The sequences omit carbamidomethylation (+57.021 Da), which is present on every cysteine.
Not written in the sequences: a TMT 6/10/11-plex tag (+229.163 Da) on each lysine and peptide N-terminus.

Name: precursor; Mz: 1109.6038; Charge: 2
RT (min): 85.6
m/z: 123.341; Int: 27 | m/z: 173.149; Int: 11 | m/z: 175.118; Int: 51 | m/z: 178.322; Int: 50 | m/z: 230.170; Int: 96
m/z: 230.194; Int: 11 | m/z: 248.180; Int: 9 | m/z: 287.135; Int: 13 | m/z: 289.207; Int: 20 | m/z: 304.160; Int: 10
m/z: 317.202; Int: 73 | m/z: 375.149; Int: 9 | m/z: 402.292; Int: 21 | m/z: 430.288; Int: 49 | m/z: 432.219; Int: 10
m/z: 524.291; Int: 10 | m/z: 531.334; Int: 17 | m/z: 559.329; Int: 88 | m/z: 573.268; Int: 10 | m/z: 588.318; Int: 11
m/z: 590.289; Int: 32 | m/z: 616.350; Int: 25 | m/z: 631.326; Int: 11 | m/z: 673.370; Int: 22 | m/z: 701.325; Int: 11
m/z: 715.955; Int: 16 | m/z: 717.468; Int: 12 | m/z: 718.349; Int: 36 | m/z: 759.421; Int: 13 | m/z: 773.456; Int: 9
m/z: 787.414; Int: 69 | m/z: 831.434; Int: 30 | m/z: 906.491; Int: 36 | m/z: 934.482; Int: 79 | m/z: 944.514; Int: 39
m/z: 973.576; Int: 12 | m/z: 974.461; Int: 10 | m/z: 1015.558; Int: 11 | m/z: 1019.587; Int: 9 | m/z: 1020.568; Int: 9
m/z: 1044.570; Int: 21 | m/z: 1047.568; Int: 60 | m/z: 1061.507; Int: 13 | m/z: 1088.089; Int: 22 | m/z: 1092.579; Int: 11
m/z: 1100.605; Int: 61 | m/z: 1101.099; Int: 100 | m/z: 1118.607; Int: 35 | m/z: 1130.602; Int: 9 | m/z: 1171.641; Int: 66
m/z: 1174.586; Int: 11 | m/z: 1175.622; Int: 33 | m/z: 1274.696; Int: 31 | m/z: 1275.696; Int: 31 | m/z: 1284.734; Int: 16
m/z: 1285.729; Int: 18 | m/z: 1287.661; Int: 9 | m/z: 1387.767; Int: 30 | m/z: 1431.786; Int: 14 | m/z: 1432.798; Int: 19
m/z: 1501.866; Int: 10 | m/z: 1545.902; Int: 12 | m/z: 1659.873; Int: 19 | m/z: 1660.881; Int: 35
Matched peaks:
1101.10	parent-NH3++
230.17	cleaved tag
559.33	b3
934.48	b7
317.20	b1
787.41	b6
1171.64	y11
1100.61	y10
1047.57	b8
175.12	y1
430.29	b2
944.51	y8
718.35	y6
906.49	a7
1660.88	y16 isotope
1118.61	b9
1175.62	b10
590.29	y5
1275.70	b11 isotope
1274.70	b11
831.43	y7
1387.77	b12
616.35	b4
673.37	b5
402.29	a2
289.21	a1
1432.80	y13 isotope
1659.87	y16
1285.73	y12 isotope
531.33	a3
1284.73	y12
1431.79	y13
759.42	a6
287.14	y2-NH3
701.33	y6-NH3
432.22	y3
573.27	y5-NH3
304.16	y2
Best match: SLEGGNFIAGVLIQGTQER (0.99)
Chemical formula: C94[13C]4H161N26[15N]O31
Calculated mass: 2217.1956 Da
Error: -1.2 ppm
Backbone bonds with an ion: 17 of 18
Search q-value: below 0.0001
Protein match: Epiplakin (EPPK1, P58107)
Protein's organism: Homo sapiens
Precursor neutral mass: 2217.193 Da
Order not fixed by the main ion series: G15-T16

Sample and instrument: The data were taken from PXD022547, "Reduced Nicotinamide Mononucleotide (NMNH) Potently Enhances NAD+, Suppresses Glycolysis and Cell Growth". The sample was prepared from Homo sapiens. The sample: material: cultured cells. Peptides were produced with trypsin as the protease. Setup: Orbitrap Fusion Lumos, HCD.